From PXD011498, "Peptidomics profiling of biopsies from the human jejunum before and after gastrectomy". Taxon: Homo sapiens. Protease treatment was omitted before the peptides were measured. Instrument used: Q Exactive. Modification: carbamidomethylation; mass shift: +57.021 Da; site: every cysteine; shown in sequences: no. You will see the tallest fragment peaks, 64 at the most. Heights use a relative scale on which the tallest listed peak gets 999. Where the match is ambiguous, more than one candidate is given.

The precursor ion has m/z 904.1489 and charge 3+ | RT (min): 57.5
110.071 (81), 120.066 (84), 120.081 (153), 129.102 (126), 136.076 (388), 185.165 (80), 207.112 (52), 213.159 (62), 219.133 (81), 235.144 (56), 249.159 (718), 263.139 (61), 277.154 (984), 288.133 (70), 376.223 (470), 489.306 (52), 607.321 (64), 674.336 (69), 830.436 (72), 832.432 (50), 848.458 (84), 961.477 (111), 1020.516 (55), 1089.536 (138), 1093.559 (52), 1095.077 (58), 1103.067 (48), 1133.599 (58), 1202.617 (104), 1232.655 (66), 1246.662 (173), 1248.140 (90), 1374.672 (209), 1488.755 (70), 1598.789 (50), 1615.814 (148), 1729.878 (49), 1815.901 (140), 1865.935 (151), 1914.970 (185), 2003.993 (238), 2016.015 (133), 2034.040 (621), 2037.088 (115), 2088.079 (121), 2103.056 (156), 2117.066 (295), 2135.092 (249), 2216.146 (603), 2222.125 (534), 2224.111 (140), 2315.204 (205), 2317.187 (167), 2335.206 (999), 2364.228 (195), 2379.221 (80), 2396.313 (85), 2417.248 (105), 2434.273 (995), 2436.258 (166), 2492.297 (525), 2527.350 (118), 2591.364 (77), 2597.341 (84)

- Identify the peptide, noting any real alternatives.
  #1 IYVLSTPAHIQIGDIQMRPTEQVT	99%

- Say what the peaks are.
  110.071: imm(H)
120.066: y(1)
136.076: imm(Y)
185.165: internal-VL-CO
213.159: internal-VL
219.133: y(2)
235.144: internal-YV-CO
249.159: a(2)
263.139: internal-YV
277.154: b(2)
376.223: b(3)
489.306: b(4)
674.336: y(6)
830.436: y(7)
961.477: y(8)
1089.536: y(9)
1202.617: y(10)
1246.662: b(22)++
1374.672: y(12)
1598.789: y(14)-NH3
1615.814: y(14)
2016.015: y(18)-H2O
2034.040: y(18)
2037.088: b(18)
2117.066: y(19)-H2O
2135.092: y(19)
2222.125: y(20)
2317.187: y(21)-H2O
2335.206: y(21)
2364.228: b(21)
2417.248: y(22)-NH3
2434.273: y(22)
2492.297: b(22)
2591.364: b(23)
2597.341: y(23)

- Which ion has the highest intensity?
  What appears at m/z 2335.206 is y(21), namely the last 21 residues (LSTPAHIQIGDIQMRPTEQVT), charge 1+.

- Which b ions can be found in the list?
  b2, b3, b4, b18, b21, b22 and b23.

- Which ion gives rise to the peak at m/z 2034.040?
  The peak at m/z 2034.040 comes from y(18), that is, the last 18 residues (PAHIQIGDIQMRPTEQVT), charge 1+.